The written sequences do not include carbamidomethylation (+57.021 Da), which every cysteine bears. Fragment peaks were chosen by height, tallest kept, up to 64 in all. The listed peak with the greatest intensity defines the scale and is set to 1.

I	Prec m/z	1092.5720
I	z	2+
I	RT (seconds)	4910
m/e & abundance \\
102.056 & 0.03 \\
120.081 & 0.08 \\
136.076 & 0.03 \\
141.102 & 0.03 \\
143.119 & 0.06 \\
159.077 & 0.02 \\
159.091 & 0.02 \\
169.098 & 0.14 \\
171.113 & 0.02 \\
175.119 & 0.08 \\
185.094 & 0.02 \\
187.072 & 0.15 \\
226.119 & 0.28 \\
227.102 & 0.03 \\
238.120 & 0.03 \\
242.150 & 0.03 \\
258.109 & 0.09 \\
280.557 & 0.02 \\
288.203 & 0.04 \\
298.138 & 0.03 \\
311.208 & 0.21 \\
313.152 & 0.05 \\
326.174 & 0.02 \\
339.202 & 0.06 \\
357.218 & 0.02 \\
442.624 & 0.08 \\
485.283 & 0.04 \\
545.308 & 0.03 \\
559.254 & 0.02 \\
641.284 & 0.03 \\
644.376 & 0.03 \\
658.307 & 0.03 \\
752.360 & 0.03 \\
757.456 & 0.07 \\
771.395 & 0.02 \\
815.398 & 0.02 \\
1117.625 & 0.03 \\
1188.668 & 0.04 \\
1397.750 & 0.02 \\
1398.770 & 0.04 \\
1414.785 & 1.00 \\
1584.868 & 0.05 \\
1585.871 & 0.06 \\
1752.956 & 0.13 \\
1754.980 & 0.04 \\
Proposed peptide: GEASSPAGIPEAFNVLVQELR
Probability correct: 0.99
Modified residues: none; Mass error: +3.3 ppm; Intensity explained: 81%; Cleavages seen: 12 of 20; Protein: DNA-directed RNA polymerase subunit beta (rpoB, A0A0B7GX19); Measured neutral mass: 2183.129 Da
Assigned peaks: immonium E = 102.056, immonium F = 120.081, int. PA-CO = 141.102, int. GI-CO = 143.119, a2 = 159.077, int. PA = 169.098, int. GI = 171.113, y1 = 175.119, int. SP = 185.094, b2 = 187.072, int. PAG = 226.119, int. PE = 227.102, int. AGI = 242.150, b3 = 258.109, y2 = 288.203, int. PEA = 298.138, int. SPAG = 313.152, int. PAGI = 339.202, y4 = 545.308, int. PEAFN = 559.254, y5 = 644.376, b9-H2O = 752.360, y6 = 757.456, y9 = 1117.625, y10 = 1188.668, y12-NH3 = 1397.750, y12 = 1414.785, y14 = 1584.868, y14 isotope = 1585.871, y16 = 1752.956

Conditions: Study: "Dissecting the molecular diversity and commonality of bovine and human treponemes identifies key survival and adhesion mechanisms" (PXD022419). Recorded for this sample: material: cell pellet. Protein cleavage by trypsin. For these measurements the instrument was Q Exactive.